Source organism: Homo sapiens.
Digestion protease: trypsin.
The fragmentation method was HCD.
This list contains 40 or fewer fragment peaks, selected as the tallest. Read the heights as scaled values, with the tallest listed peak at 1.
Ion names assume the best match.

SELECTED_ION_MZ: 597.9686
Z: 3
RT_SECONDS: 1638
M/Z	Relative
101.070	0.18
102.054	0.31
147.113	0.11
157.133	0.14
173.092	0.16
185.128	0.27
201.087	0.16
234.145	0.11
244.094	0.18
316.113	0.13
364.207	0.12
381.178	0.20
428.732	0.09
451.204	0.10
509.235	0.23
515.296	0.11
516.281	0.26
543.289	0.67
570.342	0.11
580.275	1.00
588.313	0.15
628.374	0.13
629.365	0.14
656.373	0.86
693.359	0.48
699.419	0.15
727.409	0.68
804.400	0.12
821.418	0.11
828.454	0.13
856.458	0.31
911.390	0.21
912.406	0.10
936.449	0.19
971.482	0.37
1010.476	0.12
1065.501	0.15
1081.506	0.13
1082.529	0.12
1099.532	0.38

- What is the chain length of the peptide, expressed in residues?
  Residues: 16.

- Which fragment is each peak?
  147.113 is y1; 234.145 is y2; 381.178 is y3; 509.235 is y4; 580.275 is y5; 693.359 is y6; 821.418 is y7; 936.449 is y8; 1065.501 is y9; 543.289 is b5; 656.373 is b6; 727.409 is b7; 364.207 is b7(2+); 856.458 is b8; 428.732 is b8(2+); 971.482 is b9; 1099.532 is b10; 516.281 is y5-CH4SO; 629.365 is y6-CH4SO; 804.400 is y7-NH3; 1082.529 is b10-NH3; 102.054 is a1; 515.296 is a5; 628.374 is a6; 699.419 is a7; 828.454 is a8; 157.133 is int. LA-CO; 173.092 is int. AE-CO; 185.128 is int. LA; 201.087 is int. AE; 244.094 is int. DQ; 316.113 is int. AED; 101.070 is imm. Q

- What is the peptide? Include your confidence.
  ERGTVLAEDQLAQM[+15.9949]SK
Reliability: near certain, 98%
Alternative assignments: none

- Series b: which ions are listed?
  b5, b6, b7, b8, b9 and b10.